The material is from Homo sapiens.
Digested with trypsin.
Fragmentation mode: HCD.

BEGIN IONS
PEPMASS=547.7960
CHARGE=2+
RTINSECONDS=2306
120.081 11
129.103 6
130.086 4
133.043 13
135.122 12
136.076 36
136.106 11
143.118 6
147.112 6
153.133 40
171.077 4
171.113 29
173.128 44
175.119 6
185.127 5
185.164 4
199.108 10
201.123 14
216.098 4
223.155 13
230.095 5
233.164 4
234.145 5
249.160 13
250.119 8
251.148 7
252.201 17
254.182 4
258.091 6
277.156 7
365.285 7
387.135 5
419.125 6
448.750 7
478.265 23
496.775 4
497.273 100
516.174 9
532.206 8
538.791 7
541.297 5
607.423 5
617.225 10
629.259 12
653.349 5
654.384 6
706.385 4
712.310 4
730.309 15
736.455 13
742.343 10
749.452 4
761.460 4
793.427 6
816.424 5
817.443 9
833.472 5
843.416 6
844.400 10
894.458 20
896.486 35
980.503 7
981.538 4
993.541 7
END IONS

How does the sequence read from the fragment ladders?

The neutral mass is 1093.577 Da for the 2+ precursor at m/z 547.7960.

y ions read from the C-terminal end; the starting point is water plus a proton (19.018):
y1 153.133: +134.115 = K(+6.02)
y2 252.201: +99.068 = V
y3 365.285: +113.084 = L/I
y ion 736.455: +371.170 = an unread stretch
y ion 896.486: +160.031 = C(+57.02)
y ion 993.541: +97.055 = P
Spacing between the final y ion and MH+: 101.04 = T

b fragments, read from the N-terminus, starting with one proton (1.007):
b2 199.108: +198.101 = possibly P + T
b ion 617.225: +418.117 = an unread stretch
b ion 730.309: +113.084 = L/I
MH+ - H2O - last b ion: 346.27 = an unread stretch

From b 617.225, y 736.455 and the neutral mass: 258.09 = tentatively E + E

Reading, N- to C-terminus: TPC(cam)[gap 258.09]LLVK(+6) (unresolved stretches are given as masses). Mass does not tell L from I, so L stands for either.

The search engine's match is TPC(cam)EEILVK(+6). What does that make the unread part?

- EE: calculated 258.085, observed 258.09
Whole peptide: calculated 1093.578 Da, measured 1093.577.

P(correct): 99%
Identified fragments:
m/z 153.13: y1
m/z 252.20: y2
m/z 365.29: y3
m/z 736.46: y6
m/z 896.49: y7
m/z 448.75: y7(2+)
m/z 993.54: y8
m/z 497.27: y8(2+)
m/z 199.11: b2
m/z 617.23: b5
m/z 730.31: b6
m/z 135.12: y1-H2O
m/z 136.11: y1-NH3
m/z 171.11: a2
m/z 538.79: p-H2O(2+)
m/z 230.10: int. PC(cam)-CO
m/z 258.09: int. PC(cam)
m/z 387.14: int. PC(cam)E
m/z 419.13: int. C(cam)EE
m/z 516.17: int. PC(cam)EE
m/z 532.21: int. C(cam)EEI
m/z 629.26: int. PC(cam)EEI
m/z 742.34: int. PC(cam)EEIL
m/z 133.04: C(cam) immonium